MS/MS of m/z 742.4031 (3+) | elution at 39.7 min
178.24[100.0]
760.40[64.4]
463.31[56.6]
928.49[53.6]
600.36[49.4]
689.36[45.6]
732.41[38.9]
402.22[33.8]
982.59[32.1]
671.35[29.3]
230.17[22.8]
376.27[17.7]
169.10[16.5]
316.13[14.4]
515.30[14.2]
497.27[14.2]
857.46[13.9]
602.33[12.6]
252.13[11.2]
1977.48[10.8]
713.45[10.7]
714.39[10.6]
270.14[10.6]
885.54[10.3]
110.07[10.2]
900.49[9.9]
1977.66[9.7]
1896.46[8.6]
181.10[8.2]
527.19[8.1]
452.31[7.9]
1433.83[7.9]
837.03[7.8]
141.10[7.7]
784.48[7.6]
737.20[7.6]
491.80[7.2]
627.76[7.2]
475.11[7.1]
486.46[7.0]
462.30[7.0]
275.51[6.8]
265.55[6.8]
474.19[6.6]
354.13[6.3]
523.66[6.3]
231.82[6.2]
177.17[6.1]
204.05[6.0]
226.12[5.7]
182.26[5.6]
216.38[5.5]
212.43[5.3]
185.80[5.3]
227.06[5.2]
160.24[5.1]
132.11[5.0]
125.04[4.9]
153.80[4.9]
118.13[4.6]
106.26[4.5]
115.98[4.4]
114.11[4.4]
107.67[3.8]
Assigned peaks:
- y1, 376.27
- y2, 463.31
- y3, 600.36
- y4, 713.45
- y5, 784.48
- y6, 885.54
- y7, 982.59
- y7++, 491.80
- b2, 402.22
- b3, 515.30
- b4, 602.33
- b5, 689.36
- b6, 760.40
- b7, 857.46
- b8, 928.49
- b5-H2O, 671.35
- a6, 732.41
- a8, 900.49
- internal AP-CO, 141.10
- internal AP, 169.10
- internal PTA-H2O, 252.13
- internal PTA, 270.14
- internal PAM(ox), 316.13
- Imm-H, 110.07
- whole tag, 230.17
Rank 1: (tmt)-GN(deam)LSSAPAPAM(ox)PTALHSK(tmt)
Certainty: 0.50
Other contenders: (tmt)-GN(deam)ISSAPAPAM(ox)PTALHSK(tmt) (0.50)
Precursor neutral mass: 2224.187 Da

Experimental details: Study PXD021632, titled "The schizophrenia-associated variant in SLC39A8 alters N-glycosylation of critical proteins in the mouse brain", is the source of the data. Sampled organism(s): Mus musculus. Experimental condition: material: cerebral cortex; time: adult; extract: N-glycopeptides (HILIC and multi-lectin enrichment, PNGase F deglycosylated); fraction: 9. The enzyme used for digestion was trypsin. The mass spectrometer used was Orbitrap Fusion Lumos, with HCD as the fragmentation method.